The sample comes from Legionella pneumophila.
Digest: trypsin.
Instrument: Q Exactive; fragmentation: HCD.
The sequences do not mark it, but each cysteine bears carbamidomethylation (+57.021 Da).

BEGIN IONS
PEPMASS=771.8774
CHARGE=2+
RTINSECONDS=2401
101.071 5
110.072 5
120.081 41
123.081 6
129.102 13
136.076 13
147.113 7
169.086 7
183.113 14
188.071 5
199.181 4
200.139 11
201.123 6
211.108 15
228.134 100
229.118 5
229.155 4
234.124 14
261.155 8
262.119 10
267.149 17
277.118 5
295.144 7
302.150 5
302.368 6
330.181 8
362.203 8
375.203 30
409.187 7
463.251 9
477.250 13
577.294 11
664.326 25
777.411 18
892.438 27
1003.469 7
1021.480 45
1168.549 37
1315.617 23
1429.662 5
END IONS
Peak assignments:
* 147.11 = y(1) +K
* 261.16 = y(2) +N
* 362.20 = y(3) +T
* 463.25 = y(4) +T
* 577.29 = y(5) +N
* 664.33 = y(6) +S
* 777.41 = y(7) +L
* 892.44 = y(8) +D
* 1021.48 = y(9) +E
* 1168.55 = y(10) +F
* 1315.62 = y(11) +F
* 1429.66 = y(12) +N
* 228.13 = b(2) +IN
* 375.20 = b(3) +F
* 129.10 = y(1)-H2O
* 1003.47 = y(9)-H2O
* 211.11 = b(2)-NH3
* 200.14 = a(2)
* 183.11 = int LS-H2O
* 201.12 = int LS
* 229.12 = int DL
* 234.12 = int NF-CO
* 262.12 = int NF
* 267.15 = int FF-CO
* 277.12 = int FE
* 295.14 = int FF
* 409.19 = int NFF
* 120.08 = immonium F
Match: INFFEDLSNTTNK
Reliability: 99%
Not ruled out: none found
Mods: none; Calculated mass: 1541.7362 Da; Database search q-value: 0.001; Protein: Glutamate-1-semialdehyde 2,1-aminomutase (hemL, Q5ZVA6); Location: 318-330; Measured neutral mass: 1541.740 Da; Residues whose order the peaks leave open: none